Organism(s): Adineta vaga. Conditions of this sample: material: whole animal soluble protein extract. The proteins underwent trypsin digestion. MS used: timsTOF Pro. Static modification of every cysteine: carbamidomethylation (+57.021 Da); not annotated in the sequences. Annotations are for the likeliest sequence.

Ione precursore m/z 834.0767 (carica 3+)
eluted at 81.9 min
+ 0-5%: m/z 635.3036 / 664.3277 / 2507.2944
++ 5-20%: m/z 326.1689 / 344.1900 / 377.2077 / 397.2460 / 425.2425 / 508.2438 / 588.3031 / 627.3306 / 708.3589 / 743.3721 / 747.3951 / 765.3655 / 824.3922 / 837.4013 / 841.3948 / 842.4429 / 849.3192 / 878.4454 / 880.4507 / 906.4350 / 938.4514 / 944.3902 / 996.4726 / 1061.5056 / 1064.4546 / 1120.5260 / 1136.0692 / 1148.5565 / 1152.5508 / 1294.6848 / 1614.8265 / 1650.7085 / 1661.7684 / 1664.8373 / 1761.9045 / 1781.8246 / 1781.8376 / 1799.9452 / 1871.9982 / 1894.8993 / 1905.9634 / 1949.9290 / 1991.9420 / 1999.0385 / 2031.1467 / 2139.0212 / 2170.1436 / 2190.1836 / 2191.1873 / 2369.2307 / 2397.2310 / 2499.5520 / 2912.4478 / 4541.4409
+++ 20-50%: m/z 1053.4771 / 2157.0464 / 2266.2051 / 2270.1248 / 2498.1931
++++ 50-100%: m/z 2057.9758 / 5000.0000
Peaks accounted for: 2057.9758 (y17), 2157.0464 (y18), 1053.4771 (y9), 2270.1248 (y19), 708.3589 (y6), 2139.0212 (y18-H2O), 1894.8993 (y16), 508.2438 (y4), 1781.8246 (y15), 938.4514 (y8), 837.4013 (y7), 326.1689 (b3-H2O), 425.2425 (b4-H2O), 1152.5508 (y10), 588.3031 (b5-H2O)
Proposed peptide: ETLVYLTHLDYVDTESIMTEK, very high, 99%
Modifications: none
Elemental formula: C111H174N24O39S
Calculated mass: 2499.2091 Da
Precursor mass error: -0.3 ppm
Matched intensity: 40%
Cleavages seen: 11 of 20
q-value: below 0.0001
Observed mass: 2499.208 Da
Order taken from the database: E1-T2, T7-Y11, S16-I17, M18-K21